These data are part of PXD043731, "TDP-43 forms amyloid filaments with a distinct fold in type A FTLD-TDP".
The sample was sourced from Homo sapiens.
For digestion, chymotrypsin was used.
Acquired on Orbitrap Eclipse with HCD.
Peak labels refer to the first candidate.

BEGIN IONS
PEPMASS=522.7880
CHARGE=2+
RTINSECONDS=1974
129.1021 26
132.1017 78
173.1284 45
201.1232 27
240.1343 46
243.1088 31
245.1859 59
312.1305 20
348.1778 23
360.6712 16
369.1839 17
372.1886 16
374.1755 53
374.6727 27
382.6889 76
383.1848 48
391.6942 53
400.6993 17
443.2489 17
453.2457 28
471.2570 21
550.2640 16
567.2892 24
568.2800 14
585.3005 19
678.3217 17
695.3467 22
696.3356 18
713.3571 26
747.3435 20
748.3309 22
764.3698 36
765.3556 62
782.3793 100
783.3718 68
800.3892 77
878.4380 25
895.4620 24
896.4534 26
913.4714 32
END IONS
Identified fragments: 132.1017 -> y1; 173.1284 -> SL-CO internal; 201.1232 -> SL internal; 240.1343 -> b2-H2O; 243.1088 -> NQ internal; 245.1859 -> y2; 348.1778 -> b6-H2O^2; 372.1886 -> b3; 391.6942 -> b7-H2O^2; 400.6993 -> b7^2; 443.2489 -> y4-NH3; 453.2457 -> b4-H2O; 471.2570 -> b4; 567.2892 -> b5-H2O; 568.2800 -> b5-NH3; 585.3005 -> b5; 695.3467 -> b6-H2O; 696.3356 -> b6-NH3; 713.3571 -> b6; 782.3793 -> b7-H2O; 783.3718 -> b7-NH3; 800.3892 -> b7; 895.4620 -> b8-H2O; 896.4534 -> b8-NH3; 913.4714 -> b8
Assignment: EKNVNQSLL - very strong
Modified residues: none
Order not shown by the fragments: E1-N3